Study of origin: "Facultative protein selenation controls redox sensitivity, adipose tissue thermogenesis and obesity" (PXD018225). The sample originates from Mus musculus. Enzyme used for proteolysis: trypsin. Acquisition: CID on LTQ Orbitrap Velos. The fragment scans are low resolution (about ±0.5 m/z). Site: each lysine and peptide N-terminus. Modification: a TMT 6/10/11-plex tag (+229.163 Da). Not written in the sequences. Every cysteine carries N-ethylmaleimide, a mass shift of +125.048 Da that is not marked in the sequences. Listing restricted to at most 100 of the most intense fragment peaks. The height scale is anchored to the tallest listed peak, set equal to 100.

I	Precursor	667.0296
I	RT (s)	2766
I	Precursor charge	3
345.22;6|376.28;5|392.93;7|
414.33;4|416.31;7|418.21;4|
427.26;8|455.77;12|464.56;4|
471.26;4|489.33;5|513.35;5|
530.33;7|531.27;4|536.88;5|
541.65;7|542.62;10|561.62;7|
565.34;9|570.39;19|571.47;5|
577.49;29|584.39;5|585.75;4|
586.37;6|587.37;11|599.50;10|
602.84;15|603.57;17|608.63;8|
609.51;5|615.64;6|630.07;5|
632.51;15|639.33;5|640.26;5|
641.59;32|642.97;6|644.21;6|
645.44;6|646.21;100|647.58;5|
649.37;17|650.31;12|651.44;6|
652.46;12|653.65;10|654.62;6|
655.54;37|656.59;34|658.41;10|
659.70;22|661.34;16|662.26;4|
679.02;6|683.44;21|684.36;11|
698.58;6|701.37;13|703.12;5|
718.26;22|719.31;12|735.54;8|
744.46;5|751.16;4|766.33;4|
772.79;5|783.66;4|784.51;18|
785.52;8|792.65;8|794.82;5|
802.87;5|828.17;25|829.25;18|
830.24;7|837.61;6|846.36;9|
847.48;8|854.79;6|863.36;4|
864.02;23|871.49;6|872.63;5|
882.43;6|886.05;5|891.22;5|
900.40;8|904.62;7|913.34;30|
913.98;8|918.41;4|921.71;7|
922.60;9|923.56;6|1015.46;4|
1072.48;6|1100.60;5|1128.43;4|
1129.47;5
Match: AIGVLTS(-18.01)GGDAQGMNAAVR
Reliability: 65%
Close rivals: AIGVLTSGGD(-18.01)AQGMNAAVR [15%]
The doubt is over which residue is modified.
Ions assigned for the first candidate: 655.54 (a5); 641.59 (b12 2+); 577.49 (b11 2+); 828.17 (b16 2+); 718.26 (y7); 683.44 (b5); 570.39 (b4); 784.51 (b6); 661.34 (y6); 632.51 (b12-H2O 2+); 701.37 (y7-NH3); 719.31 (y7 isotope); 684.36 (b5 isotope); 846.36 (y8); 735.54 (b14 2+); 785.52 (b6 isotope); 792.65 (b15 2+); 530.33 (y5); 416.31 (y4); 345.22 (y3); 571.47 (b4 isotope); 662.26 (y6 isotope); 414.33 (b2); 471.26 (b3)